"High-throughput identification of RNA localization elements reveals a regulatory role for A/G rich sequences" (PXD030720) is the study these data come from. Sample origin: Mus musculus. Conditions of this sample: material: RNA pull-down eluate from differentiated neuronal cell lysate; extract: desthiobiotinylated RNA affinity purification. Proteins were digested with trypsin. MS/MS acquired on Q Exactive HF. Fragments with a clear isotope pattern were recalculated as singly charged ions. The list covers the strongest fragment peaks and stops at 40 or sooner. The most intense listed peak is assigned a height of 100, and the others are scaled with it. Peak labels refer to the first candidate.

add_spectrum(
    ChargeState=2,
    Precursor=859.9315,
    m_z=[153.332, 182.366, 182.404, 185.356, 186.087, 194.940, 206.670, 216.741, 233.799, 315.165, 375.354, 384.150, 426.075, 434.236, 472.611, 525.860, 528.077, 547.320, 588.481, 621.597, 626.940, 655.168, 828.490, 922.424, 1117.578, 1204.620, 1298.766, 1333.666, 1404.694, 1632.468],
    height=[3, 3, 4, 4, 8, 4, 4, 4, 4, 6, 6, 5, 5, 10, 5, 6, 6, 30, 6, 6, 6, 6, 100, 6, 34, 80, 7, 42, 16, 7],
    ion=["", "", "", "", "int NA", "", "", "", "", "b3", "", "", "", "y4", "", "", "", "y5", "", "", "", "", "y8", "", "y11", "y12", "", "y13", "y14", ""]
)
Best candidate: LSNAESSSDPAILSTAR
Assignment confidence: probable
Modified residues: none; Calculated mass: 1717.8483 Da; Precursor mass error: +0.1 ppm; Share of listed intensity explained: 75%; Species: Mus musculus; Measured neutral mass: 1717.848 Da; Order not fixed by the main ion series: L1-N3, S7-D9, P10-I12, S14-R17